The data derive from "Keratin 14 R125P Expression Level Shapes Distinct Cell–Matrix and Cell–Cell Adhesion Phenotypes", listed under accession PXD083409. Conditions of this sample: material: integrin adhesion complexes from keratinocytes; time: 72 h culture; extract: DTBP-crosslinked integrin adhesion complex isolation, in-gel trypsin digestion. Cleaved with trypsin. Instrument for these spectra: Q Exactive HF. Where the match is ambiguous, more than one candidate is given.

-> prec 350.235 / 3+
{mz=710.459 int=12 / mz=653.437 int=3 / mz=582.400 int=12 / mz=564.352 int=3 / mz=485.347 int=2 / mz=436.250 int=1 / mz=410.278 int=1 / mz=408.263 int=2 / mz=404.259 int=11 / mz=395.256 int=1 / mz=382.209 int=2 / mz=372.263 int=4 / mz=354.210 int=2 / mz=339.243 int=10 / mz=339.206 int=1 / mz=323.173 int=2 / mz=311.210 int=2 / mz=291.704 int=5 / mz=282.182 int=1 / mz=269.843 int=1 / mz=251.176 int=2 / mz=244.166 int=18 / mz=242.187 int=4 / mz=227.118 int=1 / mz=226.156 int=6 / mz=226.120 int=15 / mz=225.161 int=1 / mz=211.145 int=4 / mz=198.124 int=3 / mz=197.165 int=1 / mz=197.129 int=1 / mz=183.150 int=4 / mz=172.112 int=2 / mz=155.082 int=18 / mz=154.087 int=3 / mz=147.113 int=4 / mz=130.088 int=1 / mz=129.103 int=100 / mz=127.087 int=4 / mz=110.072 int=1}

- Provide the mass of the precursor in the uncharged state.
  It comes to 1047.683 Da, via (m/z − 1.00728) × 3.

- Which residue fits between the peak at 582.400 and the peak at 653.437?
  The gap is 71.037, which matches alanine (A), residue mass 71.037.

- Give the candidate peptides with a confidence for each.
  LKPGAPLKPK (confidence 99%)

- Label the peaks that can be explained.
  129.103 = y1-18, 130.088 = y1-17, 147.113 = y1, 225.161 = b2-17, 226.120 = int(PGA), 226.156 = y2-18, 242.187 = b2, 244.166 = y2, 269.843 = y8^3+, 282.182 = int(APL), 291.704 = y5^2+, 323.173 = int(PGAP), 339.206 = int(GAPL), 339.243 = b3, 372.263 = y3, 404.259 = y8^2+, 410.278 = int(APLK), 485.347 = y4, 564.352 = b6, 582.400 = y5, 653.437 = y6, 710.459 = y7